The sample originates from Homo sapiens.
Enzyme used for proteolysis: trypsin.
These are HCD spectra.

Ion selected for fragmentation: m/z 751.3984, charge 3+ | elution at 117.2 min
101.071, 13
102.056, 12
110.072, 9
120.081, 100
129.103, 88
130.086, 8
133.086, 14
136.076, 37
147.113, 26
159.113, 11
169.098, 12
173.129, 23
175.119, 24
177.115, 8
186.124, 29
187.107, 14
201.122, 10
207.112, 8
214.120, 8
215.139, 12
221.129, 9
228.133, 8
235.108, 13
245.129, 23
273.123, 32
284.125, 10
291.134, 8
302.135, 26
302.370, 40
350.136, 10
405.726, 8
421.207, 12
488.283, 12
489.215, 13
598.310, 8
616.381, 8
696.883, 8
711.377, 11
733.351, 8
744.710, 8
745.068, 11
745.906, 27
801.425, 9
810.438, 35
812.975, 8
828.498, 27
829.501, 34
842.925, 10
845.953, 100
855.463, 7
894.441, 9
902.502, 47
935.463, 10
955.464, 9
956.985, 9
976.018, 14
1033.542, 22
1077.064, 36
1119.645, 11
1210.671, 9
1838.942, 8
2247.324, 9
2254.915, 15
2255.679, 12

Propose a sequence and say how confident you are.
VSDFLAEEEINYILKNVQK - 99%

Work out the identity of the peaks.
101.071  imm Q
102.056  imm E
120.081  imm F
129.103  y1-H2O
130.086  y1-NH3
136.076  imm Y
147.113  y1
159.113  a2
169.098  b2-H2O
186.124  int. NV-CO
187.107  b2
214.120  int. NV
228.133  int. IN
284.125  b3-H2O
302.135  b3
350.136  int. SDF
488.283  y4
616.381  y5
745.906  y12^2
801.425  y13-H2O^2
810.438  y13^2
845.953  y14^2
902.502  y15^2
976.018  y16^2
1033.542  y17^2
1077.064  y18^2
1119.645  y9

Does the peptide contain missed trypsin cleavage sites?
1 skipped, after K15.

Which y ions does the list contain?
y1, y4, y5, y9, y12, y13, y14, y15, y16, y17 and y18.

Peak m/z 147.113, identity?
m/z 147.113 represents y1, namely the last residue (K), charge 1+.